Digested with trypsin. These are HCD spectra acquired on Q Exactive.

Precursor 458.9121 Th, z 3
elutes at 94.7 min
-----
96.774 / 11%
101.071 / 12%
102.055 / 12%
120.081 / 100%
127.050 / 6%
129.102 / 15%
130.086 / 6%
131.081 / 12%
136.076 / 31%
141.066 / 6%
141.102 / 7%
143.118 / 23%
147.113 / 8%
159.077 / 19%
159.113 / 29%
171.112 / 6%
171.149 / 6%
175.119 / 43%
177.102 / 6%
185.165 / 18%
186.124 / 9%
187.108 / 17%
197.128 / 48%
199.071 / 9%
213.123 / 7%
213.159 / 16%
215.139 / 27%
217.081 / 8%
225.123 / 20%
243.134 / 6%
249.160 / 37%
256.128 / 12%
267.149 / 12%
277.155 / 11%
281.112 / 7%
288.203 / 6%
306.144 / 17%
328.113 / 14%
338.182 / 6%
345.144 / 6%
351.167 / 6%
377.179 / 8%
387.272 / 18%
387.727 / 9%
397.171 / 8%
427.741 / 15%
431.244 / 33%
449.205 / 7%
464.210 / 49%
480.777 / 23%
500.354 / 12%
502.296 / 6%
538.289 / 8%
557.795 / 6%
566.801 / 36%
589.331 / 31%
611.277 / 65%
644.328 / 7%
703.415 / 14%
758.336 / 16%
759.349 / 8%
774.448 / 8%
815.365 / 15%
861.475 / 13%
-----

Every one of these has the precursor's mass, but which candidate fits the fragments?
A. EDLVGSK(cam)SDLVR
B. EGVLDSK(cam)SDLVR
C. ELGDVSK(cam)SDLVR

C; ELGDVSK(cam)SDLVR.

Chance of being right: 0.90
Annotated peaks: 102.055 = a1, 175.119 = y1, 215.139 = a2, 225.123 = b2-H2O, 243.134 = b2, 387.272 = y3, 387.727 = y6(2+), 397.171 = b4-H2O, 431.244 = y7(2+), 480.777 = y8(2+), 502.296 = y4, 538.289 = y9(2+), 557.795 = y10-H2O(2+), 566.801 = y10(2+), 589.331 = y5, 774.448 = y6, 861.475 = y7